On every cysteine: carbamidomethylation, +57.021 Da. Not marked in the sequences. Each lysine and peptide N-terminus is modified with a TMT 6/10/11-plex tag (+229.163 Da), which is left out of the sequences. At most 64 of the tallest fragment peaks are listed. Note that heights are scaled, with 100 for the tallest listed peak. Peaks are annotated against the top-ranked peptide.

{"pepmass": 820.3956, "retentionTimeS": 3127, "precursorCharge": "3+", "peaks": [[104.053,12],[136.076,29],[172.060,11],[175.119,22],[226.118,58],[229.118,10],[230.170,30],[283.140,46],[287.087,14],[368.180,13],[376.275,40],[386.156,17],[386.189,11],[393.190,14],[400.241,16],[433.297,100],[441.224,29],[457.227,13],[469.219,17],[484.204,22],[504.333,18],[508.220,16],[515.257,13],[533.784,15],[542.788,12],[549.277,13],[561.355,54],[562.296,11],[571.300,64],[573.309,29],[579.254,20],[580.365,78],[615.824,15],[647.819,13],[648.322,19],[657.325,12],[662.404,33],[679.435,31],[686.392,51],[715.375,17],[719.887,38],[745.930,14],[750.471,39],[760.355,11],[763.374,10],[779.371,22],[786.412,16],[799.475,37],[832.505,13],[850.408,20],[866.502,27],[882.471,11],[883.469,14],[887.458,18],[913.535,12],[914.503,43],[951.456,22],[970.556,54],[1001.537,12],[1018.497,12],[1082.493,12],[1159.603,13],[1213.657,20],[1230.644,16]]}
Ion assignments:
* 104.053 = M immonium
* 175.119 = y1
* 230.170 = tag ion
* 393.190 = y3
* 457.227 = internal-DLID
* 508.220 = y4
* 515.257 = y5-CH4SO
* 573.309 = b3
* 579.254 = y5
* 686.392 = b4
* 715.375 = y7-CH4SO
* 779.371 = y7
* 786.412 = y8-CH4SO
* 799.475 = b5
* 850.408 = y8
* 887.458 = y9-CH4SO
* 914.503 = b6
* 951.456 = y9
* 1001.537 = b7
* 1018.497 = y10-CH4SO
* 1082.493 = y10
* 1159.603 = b9
* 1230.644 = b10
Potential peptides:
1. DLDLIDSTGAM(+15.99)MTASLADAM(+15.99)R (probable)
2. DLDLIDSTGAMM(+15.99)TASLADAM(+15.99)R (unlikely)
These differ only in where the modification sits.
Molecular formula: C97[13C]4H172N25[15N]O38S3
Calculated monoisotopic mass: 2458.1593 Da
Intensity explained: 31%
Cleavages seen: 15 of 20
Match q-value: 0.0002
Protein: Glycine betaine ABC transporter substrate-binding protein (DQK91_03140, A0A6P1ZJF1)
Position in protein: 162-182
Organism: Oceanidesulfovibrio marinus
Order taken from the database: D1-D3, T8-G9, S15-L16, A19-M20

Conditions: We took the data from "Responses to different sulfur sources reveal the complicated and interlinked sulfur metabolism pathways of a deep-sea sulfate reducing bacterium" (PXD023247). Sample: Oceanidesulfovibrio marinus. Sample conditions: run type: fraction series; strain: CS1; material: cells. Proteolysis: trypsin. For these measurements the instrument was Q Exactive Plus and fragmentation was done by HCD.